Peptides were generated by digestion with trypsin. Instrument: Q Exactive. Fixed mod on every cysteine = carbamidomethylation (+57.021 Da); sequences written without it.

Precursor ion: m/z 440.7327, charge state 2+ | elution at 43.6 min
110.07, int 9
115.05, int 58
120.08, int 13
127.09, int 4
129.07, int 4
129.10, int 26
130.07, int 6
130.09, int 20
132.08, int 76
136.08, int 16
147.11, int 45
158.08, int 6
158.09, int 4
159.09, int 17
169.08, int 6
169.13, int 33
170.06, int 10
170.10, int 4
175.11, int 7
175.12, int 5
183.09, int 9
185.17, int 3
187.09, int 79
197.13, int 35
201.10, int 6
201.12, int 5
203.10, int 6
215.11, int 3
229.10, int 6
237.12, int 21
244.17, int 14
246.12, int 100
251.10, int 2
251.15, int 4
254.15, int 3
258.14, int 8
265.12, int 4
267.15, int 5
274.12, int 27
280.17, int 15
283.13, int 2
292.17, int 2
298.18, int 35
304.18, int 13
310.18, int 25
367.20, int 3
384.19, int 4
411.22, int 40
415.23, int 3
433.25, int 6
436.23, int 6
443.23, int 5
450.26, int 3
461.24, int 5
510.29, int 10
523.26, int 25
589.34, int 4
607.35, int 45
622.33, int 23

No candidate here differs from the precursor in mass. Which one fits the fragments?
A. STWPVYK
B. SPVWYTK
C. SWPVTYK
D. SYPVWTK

Pick C, SWPVTYK.

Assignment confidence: 99%
Identified fragments:
y1-H2O 129.10
y1-NH3 130.09
imm. Y 136.08
y1 147.11
imm. W 159.09
a2 246.12
b2 274.12
int(PVT-H2O) 280.17
y2-H2O 292.17
int(PVT) 298.18
y5++ 304.18
y2 310.18
y3 411.22
int(PVTY) 461.24
y4 510.29
y5-H2O 589.34
y5 607.35